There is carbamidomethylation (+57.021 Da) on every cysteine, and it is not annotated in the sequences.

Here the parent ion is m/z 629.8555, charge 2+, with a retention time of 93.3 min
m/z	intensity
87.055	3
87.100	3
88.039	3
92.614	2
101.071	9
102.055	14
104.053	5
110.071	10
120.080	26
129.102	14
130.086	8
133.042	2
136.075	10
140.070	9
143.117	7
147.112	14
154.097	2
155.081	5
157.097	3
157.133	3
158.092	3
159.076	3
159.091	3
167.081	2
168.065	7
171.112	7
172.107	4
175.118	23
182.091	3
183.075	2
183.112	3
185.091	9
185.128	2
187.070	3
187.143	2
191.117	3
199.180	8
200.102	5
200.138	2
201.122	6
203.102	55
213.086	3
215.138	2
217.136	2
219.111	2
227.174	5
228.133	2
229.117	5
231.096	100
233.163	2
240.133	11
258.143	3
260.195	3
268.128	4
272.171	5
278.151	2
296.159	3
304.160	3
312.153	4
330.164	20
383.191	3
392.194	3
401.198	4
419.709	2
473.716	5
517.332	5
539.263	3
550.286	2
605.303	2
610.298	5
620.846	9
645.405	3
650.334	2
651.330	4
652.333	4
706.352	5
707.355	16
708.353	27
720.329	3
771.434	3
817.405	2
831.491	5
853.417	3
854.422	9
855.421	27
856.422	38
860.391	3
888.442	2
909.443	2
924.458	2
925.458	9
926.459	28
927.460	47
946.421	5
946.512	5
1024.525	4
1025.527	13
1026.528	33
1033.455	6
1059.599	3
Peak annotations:
y1+ +K	147.112
y2+ +I	260.195
y5+ +GSL	517.332
y8+ +SNL	831.491
y9+ +D	946.512
y10+ +L	1059.599
b2+ +QA	200.102
y1-H2O+	129.102
y1-NH3+	130.086
b2-H2O+	182.091
b2-NH3+	183.075
b3-NH3+	296.159
a1+	101.071
a2+	172.107
prec-H2O++	620.846
imm. N	87.055
imm. D	88.039
Candidates, best first:
#1 QALDSNLGSLIK - probable
Modified residues: none
Calculated mass: 1257.6929 Da
Organism: Sparus aurata
Neutral mass: 1257.696 Da
Order not fixed by the main ion series: Q1-A2, S5-L7, G8-L10

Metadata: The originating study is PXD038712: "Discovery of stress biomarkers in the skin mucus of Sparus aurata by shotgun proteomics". organism=Sparus aurata. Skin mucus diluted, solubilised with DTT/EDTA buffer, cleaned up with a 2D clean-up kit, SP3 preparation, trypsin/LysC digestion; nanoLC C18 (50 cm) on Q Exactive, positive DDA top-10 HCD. Conditions of this sample: material: skin mucus; treatment: repeated net-handling. The peptides result from digestion with trypsin. Which instrument? Q Exactive.